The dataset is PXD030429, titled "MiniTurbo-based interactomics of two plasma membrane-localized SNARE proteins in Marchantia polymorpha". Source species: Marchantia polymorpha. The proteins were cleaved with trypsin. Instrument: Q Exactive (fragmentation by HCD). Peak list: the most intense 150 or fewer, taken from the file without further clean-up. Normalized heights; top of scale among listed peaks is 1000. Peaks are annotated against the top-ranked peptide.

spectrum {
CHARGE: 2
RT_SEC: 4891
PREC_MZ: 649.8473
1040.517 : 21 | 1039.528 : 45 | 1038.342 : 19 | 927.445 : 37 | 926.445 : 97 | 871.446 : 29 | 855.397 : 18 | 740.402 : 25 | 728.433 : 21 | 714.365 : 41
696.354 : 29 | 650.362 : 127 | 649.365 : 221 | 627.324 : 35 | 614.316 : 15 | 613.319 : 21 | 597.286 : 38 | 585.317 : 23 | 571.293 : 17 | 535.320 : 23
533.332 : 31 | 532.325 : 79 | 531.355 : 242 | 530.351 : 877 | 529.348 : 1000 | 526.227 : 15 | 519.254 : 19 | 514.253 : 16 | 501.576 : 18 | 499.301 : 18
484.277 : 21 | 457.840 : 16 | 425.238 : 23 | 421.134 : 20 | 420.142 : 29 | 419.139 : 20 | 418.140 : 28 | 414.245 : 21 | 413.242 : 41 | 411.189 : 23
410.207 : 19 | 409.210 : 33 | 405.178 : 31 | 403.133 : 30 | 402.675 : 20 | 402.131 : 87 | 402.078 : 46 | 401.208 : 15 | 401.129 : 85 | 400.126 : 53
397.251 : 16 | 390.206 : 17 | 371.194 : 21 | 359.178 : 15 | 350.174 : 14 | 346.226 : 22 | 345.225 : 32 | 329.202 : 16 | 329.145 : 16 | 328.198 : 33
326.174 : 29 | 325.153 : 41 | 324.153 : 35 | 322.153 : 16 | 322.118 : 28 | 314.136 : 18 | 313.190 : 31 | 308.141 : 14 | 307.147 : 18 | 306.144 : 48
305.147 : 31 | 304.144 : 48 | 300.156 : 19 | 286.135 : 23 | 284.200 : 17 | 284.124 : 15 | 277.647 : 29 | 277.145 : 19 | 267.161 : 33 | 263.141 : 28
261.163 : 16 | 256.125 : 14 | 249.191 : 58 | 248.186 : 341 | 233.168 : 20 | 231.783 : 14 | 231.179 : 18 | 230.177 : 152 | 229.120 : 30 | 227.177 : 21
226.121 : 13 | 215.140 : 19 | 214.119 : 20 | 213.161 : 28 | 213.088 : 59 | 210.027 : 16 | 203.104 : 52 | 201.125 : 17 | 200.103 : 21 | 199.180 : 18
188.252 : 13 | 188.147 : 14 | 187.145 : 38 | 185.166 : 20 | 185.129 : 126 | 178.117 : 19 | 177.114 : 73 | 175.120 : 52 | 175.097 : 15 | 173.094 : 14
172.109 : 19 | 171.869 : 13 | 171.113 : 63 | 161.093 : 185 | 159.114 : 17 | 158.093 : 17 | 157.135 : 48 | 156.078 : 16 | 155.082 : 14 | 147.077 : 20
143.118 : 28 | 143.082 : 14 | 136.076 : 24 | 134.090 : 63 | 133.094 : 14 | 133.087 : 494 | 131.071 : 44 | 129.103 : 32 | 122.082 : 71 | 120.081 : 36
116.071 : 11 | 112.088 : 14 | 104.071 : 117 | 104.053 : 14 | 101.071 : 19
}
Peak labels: y2 (161.09) | y6 (585.32) | b2 (185.13) | b3 (284.20) | b4 (413.24) | b5 (484.28) | b6 (613.32) | b7 (714.37) | b9 (926.45) | b10 (1039.53) | y2-H2O (143.08) | b7-H2O (696.35) | a2 (157.14) | b4 iso1 (414.25) | b9 iso1 (927.45)
Best match: LAVEAETPDLVAA - highly likely, 90%
Precursor error: +2.7 ppm; Explained intensity: 10%; Bonds covered: 9 of 12; Protein match: PCI domain-containing protein (AXG93_3472s1100, A0A176WPN3); Organism: Marchantia polymorpha; Specificity: one end was not made by the enzyme; Residues whose order the peaks leave open: L1-A2, P8-D9